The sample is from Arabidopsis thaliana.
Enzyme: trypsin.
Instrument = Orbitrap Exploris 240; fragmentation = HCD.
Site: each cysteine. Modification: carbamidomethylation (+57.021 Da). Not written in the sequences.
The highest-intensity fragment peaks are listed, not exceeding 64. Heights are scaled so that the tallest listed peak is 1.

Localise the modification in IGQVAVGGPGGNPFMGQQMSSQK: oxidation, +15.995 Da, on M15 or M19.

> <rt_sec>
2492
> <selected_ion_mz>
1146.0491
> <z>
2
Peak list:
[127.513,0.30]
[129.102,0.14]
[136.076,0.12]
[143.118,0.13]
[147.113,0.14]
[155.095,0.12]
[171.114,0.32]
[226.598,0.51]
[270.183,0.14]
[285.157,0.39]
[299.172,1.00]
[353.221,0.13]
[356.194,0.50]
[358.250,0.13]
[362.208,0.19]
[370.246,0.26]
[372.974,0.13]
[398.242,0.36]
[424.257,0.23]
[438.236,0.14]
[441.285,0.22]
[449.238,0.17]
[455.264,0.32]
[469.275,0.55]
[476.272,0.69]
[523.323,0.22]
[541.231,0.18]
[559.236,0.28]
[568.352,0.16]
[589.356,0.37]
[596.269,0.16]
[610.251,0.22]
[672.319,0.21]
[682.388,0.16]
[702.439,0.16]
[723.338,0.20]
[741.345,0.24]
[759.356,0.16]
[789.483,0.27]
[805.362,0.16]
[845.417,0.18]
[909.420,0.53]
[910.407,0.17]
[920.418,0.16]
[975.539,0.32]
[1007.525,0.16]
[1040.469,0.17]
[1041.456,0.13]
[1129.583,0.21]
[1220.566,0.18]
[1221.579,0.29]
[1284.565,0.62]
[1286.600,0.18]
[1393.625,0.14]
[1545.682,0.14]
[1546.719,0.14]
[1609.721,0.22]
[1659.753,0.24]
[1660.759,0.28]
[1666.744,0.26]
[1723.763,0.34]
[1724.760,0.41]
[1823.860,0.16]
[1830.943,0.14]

M19, not M15, is consistent with y5 at 596.269 and y8 at 909.420. So it is M19: IGQVAVGGPGGNPFMGQQM[Oxidation]SSQK.

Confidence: 99%
Peak identities: 129.102 [y1-18], 143.118 [a2], 147.113 [y1], 171.114 [b2], 270.183 [internal-VAV], 285.157 [internal-GQV], 299.172 [b3], 356.194 [internal-GQVA], 362.208 [y3], 370.246 [a4], 398.242 [b4], 441.285 [a5], 449.238 [y4], 469.275 [b5], 568.352 [b6], 596.269 [y5], 682.388 [b8], 805.362 [y15^2], 845.417 [y8-64], 909.420 [y8], 1007.525 [b12], 1040.469 [y9], 1284.565 [y11], 1609.721 [y15], 1659.753 [y17-64], 1660.759 [y17-64 iso1], 1666.744 [y16], 1723.763 [y17], 1724.760 [y17 iso1]